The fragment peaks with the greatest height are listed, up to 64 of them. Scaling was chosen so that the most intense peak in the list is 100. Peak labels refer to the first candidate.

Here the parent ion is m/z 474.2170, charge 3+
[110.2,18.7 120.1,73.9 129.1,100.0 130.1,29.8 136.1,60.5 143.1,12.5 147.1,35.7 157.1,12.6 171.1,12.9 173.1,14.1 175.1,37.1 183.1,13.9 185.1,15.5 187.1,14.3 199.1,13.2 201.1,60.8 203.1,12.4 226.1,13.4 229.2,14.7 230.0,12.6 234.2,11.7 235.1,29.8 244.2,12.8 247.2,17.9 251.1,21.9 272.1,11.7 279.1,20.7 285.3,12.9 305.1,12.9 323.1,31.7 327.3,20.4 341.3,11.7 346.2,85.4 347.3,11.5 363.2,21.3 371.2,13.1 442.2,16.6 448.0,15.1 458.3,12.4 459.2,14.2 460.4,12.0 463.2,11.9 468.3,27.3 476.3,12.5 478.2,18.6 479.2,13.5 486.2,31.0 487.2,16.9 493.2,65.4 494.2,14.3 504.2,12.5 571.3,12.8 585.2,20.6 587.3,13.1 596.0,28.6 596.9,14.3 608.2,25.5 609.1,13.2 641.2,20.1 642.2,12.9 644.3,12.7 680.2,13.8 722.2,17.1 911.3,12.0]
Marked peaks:
ion	m/z
y1 +R	175.1
y3 +GN	346.2
y4 +F	493.2
y5 +D	608.2
y7 +GG	722.2
b3 +ANH	323.1
b4 +Y	486.2
b5 +V	585.2
y1-18	157.1
b3-18	305.1
b6-18(2+)	341.3
immonium F	120.1
immonium Y	136.1
y4 M+1	494.2
y5 M+1	609.1
Potential peptides:
  ANHYVNGGDFGNR - high, 99%
Modifications: none
Molecular formula: C60H85N21O20
Calculated monoisotopic mass: 1419.6280 Da
Bond coverage: 8 of 12
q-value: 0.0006
Protein: Large ribosomal subunit protein uL30 (RpL7, P32100)
Residues: 228-240
Neutral mass: 1419.629 Da

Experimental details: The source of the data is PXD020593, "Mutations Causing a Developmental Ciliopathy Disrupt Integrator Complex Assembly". Organisms in this study: Drosophila melanogaster and Homo sapiens. The sample: strain: S2. Protein digestion was performed with trypsin. The instrument was Orbitrap Fusion. The fragment scans are low resolution (about ±0.5 m/z).